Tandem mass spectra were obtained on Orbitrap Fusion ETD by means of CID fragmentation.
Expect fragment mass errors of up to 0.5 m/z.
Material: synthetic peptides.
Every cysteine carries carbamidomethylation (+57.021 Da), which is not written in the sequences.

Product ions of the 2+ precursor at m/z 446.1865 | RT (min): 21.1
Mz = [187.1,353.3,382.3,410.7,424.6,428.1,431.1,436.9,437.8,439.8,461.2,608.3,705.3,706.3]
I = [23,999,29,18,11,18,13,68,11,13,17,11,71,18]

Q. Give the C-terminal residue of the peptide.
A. Histidine, H.

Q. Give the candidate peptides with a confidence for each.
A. {"ADPFSAM[+15.9949]H": "confident, 99%"}

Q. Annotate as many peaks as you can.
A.
353.3 → y6²⁺
705.3 → y6
187.1 → b2
706.3 → y6+i

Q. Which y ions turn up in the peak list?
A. y6.